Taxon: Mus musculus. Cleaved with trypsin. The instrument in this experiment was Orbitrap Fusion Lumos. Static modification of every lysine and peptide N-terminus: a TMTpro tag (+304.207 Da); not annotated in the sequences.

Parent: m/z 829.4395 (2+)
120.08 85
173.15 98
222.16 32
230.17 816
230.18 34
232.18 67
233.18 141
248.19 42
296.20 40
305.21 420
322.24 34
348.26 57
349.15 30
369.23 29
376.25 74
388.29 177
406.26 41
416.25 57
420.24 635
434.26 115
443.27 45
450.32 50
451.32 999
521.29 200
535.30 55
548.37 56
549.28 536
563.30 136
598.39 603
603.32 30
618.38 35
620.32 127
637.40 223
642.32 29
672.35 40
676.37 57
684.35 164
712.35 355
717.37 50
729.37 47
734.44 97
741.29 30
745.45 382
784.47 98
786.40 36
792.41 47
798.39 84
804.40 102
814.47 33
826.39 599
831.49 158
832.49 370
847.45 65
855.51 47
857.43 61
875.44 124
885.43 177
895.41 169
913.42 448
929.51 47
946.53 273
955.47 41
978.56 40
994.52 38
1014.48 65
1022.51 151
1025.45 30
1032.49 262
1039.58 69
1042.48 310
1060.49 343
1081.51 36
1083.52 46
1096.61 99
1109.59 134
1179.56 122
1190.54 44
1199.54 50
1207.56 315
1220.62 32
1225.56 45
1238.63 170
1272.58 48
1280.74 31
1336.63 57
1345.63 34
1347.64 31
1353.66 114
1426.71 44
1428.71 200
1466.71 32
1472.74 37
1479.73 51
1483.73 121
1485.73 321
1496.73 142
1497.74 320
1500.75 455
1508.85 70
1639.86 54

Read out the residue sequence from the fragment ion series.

The precursor sits at m/z 829.4395 with charge 2+, so the neutral mass is 1656.864 Da.

Starting from water plus a proton (19.018), the y series reads from the C-terminus:
y1 451.32: +432.30 = K(+304.21)
y2 598.39: +147.07 = F
y3 745.45: +147.06 = F
y4 832.49: +87.04 = S
y5 946.53: +114.04 = N
y6 1109.59: +163.06 = Y
y7 1238.63: +129.04 = E
From the last y ion up to MH+: 419.24 = D with the terminal +304.21

Stepping through the b ions from the N-terminus, beginning from a proton (1.007):
b1 420.24: +419.23 = D with the terminal +304.21
b2 549.28: +129.04 = E
b3 712.35: +163.07 = Y
b4 826.39: +114.04 = N
b5 913.42: +87.03 = S
b6 1060.49: +147.07 = F
b7 1207.56: +147.07 = F
From: last b ion; to: whole peptide (MH+ - H2O); difference: 432.30 = K(+304.21)

For the matched peptide, DEYNSFFK, the calculated mass is 1656.864 Da.

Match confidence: very high
Fragment assignments:
120.08 immonium F
305.21 cleaved tag
349.15 NSF internal
420.24 b1
451.32 y1
521.29 a2
549.28 b2
598.39 y2
684.35 a3
712.35 b3
745.45 y3
798.39 a4
814.47 y4-H2O
826.39 b4
832.49 y4
885.43 a5
895.41 b5-H2O
913.42 b5
929.51 y5-NH3
946.53 y5
1032.49 a6
1042.48 b6-H2O
1060.49 b6
1109.59 y6
1179.56 a7
1190.54 b7-NH3
1207.56 b7
1220.62 y7-H2O
1238.63 y7